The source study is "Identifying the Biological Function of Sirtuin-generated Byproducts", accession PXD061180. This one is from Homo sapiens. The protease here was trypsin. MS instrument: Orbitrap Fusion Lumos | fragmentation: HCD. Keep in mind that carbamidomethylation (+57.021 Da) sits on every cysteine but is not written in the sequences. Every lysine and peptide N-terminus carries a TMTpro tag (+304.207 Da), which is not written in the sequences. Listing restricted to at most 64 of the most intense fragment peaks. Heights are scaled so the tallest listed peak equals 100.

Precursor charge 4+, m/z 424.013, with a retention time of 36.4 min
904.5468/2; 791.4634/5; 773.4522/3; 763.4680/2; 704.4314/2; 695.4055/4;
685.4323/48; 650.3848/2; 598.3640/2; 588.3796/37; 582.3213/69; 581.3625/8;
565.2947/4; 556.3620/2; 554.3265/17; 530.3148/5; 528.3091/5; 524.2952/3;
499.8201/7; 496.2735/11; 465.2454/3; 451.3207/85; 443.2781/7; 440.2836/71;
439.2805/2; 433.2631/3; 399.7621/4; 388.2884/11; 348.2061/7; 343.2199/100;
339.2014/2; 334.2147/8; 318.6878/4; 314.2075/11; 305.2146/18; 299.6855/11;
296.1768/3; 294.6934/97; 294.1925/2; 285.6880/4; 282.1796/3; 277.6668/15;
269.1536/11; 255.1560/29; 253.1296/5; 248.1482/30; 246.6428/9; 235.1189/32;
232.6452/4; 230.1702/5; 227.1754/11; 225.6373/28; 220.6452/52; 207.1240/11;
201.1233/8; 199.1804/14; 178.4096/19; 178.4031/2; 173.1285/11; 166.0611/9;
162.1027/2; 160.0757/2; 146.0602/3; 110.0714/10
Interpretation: NYLLSLPHK
Conf.: 99%
Close rivals: none
PTMs: only the fixed ones; Explained intensity: 61%; Bond coverage: 7 of 8; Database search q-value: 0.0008; From protein: Mitogen-activated protein kinase 1 (MAPK1, P28482); Residues: 262-270; Protein's organism: Homo sapiens; Neutral mass: 1692.023 Da; Residues whose order the peaks leave open: N1-Y2
Marked peaks: 110.07 imm. H; 173.13 int(LS-CO); 199.18 int(LL-CO); 201.12 int(LS); 207.12 int(PH-CO); 227.18 int(LL); 235.12 int(PH); 294.69 y2++; 305.21 intact tag; 314.21 int(LLS); 343.22 y3++; 348.21 int(LPH); 399.76 y4++; 443.28 y5++; 451.32 y1; 499.82 y6++; 554.33 a2; 556.36 y7++; 565.29 b2-NH3; 582.32 b2; 588.38 y2; 685.43 y3; 695.41 b3; 791.46 b4-NH3